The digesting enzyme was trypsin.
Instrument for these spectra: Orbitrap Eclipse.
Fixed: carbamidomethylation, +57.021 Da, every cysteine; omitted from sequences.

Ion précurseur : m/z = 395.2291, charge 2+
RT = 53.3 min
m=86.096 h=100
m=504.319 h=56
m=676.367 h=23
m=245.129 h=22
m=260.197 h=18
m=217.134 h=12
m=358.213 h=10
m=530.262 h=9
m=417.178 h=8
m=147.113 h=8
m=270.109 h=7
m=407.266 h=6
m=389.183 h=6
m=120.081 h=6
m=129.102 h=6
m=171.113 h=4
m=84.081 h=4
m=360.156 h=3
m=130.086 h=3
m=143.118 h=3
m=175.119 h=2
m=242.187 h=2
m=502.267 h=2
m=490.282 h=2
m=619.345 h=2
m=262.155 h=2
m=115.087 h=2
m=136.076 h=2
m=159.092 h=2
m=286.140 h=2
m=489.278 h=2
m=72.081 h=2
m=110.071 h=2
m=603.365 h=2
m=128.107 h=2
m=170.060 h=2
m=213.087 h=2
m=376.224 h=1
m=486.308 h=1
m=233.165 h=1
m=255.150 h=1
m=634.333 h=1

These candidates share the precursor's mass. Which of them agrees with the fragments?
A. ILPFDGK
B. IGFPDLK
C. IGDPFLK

Answer: C
Tally of matched b and y ions: 2 for A, 6 for B and 9 for C.

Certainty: 99%
Peak labels: K-NH3 immonium at 84.081, L/I immonium at 86.096, F immonium at 120.081, y1-H2O at 129.102, y1-NH3 at 130.086, a2 at 143.118, y1 at 147.113, b2 at 171.113, internal DP at 213.087, internal PF-CO at 217.134, y2-H2O at 242.187, internal PF at 245.129, y2 at 260.197, internal GDP at 270.109, b3 at 286.140, internal PFL at 358.213, internal DPF at 360.156, y3 at 407.266, internal GDPF at 417.178, y4-H2O at 486.308, a5 at 502.267, y4 at 504.319, b5 at 530.262, y5 at 619.345, y6 at 676.367